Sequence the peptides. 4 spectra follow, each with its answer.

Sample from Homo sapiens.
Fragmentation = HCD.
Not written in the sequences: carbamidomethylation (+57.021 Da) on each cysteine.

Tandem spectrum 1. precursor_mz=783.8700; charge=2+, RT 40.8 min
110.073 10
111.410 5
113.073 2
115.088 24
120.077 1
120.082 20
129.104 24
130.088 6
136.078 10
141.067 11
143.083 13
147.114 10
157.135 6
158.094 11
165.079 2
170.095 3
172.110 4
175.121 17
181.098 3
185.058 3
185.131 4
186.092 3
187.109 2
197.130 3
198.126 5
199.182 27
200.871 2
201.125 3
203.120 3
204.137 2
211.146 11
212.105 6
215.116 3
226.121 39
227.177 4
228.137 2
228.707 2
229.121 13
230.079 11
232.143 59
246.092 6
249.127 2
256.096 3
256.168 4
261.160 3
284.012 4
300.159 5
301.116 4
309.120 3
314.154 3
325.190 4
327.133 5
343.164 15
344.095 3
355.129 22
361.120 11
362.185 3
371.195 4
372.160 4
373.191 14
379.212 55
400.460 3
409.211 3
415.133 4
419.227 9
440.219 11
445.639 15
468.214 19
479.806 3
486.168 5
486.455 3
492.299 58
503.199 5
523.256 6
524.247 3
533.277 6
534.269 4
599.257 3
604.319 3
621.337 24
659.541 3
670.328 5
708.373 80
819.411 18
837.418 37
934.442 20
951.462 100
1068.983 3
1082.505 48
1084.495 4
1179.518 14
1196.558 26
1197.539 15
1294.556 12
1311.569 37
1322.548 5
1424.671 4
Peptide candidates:
#1 AAIDNMNESELFGR, 0.99
Mass error: +7.0 ppm
From protein: Peptidyl-prolyl cis-trans isomerase E (PPIE, Q9UNP9)
Fragment assignments: 115.088 a2, 120.082 imm. F, 143.083 b2, 157.135 internal AI-CO, 158.094 y1-NH3, 175.121 y1, 185.131 internal AI, 201.125 internal ID-CO, 215.116 y2-NH3, 229.121 internal ID, 230.079 internal DN, 232.143 y2, 246.092 internal NM, 256.168 b3, 261.160 internal LF, 300.159 internal AID, 343.164 internal IDN, 361.120 internal DNM, 362.185 y3-NH3, 371.195 b4, 379.212 y3, 468.214 b5-NH3, 492.299 y4, 599.257 b6-NH3, 604.319 y5-NH3, 621.337 y5, 708.373 y6, 819.411 y7-H2O, 837.418 y7, 934.442 y8-NH3, 951.462 y8, 1082.505 y9, 1179.518 y10-NH3, 1196.558 y10, 1294.556 y11-NH3, 1311.569 y11, 1424.671 y12

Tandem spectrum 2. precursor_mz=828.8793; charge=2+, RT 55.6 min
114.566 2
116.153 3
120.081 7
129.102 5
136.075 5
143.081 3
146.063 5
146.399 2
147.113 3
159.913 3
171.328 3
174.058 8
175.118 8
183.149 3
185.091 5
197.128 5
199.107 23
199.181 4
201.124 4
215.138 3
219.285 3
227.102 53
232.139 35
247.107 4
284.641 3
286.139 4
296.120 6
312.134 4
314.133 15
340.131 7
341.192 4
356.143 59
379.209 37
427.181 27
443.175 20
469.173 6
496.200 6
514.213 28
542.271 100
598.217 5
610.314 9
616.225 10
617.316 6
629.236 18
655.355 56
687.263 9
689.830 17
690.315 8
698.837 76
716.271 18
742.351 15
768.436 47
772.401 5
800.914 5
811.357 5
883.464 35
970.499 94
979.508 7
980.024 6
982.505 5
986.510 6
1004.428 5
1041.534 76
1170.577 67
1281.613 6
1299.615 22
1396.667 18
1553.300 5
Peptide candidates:
#1 [Acetyl]-MSPEEASDIIYFGR, 0.99
Mass error: -3.7 ppm
From protein: MORC family CW-type zinc finger protein 1 (MORC1, Q86VD1)
Fragment assignments: 120.081 imm. F, 136.075 imm. Y, 146.063 a1, 174.058 b1, 175.118 y1, 185.091 internal SP, 199.107 internal PE-CO, 227.102 internal PE, 232.139 y2, 296.120 internal SPE-H2O, 314.133 internal SPE, 340.131 b3-H2O, 356.143 internal PEE, 379.209 y3, 427.181 internal PEEA, 443.175 internal SPEE, 469.173 b4-H2O, 514.213 internal PEEAS, 542.271 y4, 598.217 b5-H2O, 616.225 b5, 629.236 internal PEEASD, 655.355 y5, 687.263 b6, 689.830 y12-H2O++, 698.837 y12++, 742.351 y13++, 768.436 y6, 883.464 y7, 970.499 y8, 1041.534 y9, 1170.577 y10, 1281.613 y11-H2O, 1299.615 y11, 1396.667 y12

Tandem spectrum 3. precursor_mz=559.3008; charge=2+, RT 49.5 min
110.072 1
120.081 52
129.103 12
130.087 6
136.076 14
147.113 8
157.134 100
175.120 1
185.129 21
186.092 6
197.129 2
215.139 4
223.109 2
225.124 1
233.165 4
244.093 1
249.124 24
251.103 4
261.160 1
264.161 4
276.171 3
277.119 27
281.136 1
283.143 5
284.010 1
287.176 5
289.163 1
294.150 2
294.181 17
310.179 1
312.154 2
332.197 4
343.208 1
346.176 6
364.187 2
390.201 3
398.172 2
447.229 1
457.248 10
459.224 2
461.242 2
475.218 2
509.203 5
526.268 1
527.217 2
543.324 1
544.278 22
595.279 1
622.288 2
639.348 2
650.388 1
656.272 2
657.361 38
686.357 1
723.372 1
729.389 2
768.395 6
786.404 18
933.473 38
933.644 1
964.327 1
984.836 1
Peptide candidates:
#1 AIFEISYFK, 0.99
Mass error: +1.3 ppm
From protein: NAD-dependent protein deacetylase sirtuin-2 (SIRT2, Q8IXJ6)
Fragment assignments: 120.081 imm. F, 129.103 y1-H2O, 130.087 y1-NH3, 136.076 imm. Y, 147.113 y1, 157.134 a2, 185.129 b2, 223.109 internal SY-CO, 233.165 internal IF-CO, 249.124 internal FE-CO, 251.103 internal SY, 261.160 internal IF, 276.171 y2-H2O, 277.119 internal FE, 294.181 y2, 332.197 b3, 346.176 internal ISY-H2O, 364.187 internal ISY, 390.201 internal IFE, 398.172 internal SYF, 457.248 y3, 461.242 b4, 526.268 y4-H2O, 544.278 y4, 639.348 y5-H2O, 657.361 y5, 768.395 y6-H2O, 786.404 y6, 933.473 y7

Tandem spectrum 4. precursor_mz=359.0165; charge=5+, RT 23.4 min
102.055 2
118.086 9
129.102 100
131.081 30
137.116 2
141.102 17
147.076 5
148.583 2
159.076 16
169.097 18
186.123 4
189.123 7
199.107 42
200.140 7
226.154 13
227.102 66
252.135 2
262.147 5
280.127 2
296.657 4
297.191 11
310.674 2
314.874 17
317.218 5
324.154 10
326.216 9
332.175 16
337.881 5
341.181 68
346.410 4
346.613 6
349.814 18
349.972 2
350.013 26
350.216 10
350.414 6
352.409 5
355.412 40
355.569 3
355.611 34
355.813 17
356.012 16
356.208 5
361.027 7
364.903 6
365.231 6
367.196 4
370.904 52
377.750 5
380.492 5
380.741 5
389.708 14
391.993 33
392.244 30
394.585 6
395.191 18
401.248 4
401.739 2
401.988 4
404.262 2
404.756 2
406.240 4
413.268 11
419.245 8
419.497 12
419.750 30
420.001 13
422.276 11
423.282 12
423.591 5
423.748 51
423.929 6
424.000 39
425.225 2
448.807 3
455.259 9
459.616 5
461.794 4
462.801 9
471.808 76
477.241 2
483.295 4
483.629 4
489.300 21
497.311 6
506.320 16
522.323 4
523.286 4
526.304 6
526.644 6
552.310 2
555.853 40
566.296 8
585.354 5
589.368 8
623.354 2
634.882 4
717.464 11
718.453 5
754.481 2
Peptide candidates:
#1 PEPAKSAPAPKKGSKKAV, 0.99
Mass error: +2.6 ppm
Fragment assignments: 102.055 imm. E, 118.086 y1, 131.081 internal SA-CO, 141.102 internal PA-CO, 159.076 internal SA, 169.097 internal PA, 186.123 internal KG, 189.123 y2, 199.107 a2, 200.140 internal AK, 226.154 internal PK, 227.102 b2, 262.147 b5++, 296.657 b6-H2O++, 297.191 internal PAK, 314.874 y9+++, 317.218 y3, 324.154 b3, 332.175 b7-H2O++, 341.181 b7++, 355.412 parent-H2O^5, 355.611 parent-NH3^5, 355.813 parent-NH3^5 iso1, 356.012 parent-NH3^5 iso2, 367.196 a4, 370.904 y11+++, 389.708 b8++, 394.585 y12+++, 395.191 b4, 401.248 internal KKGS, 423.282 y8++, 423.591 y13+++, 423.929 y13+++ iso1, 425.225 b9++, 455.259 internal PAKSA, 462.801 y9-H2O++, 471.808 y9++, 522.323 y16+++, 523.286 b5, 552.310 internal PAKSAP, 555.853 y11++, 589.368 y6, 634.882 y13++, 717.464 y7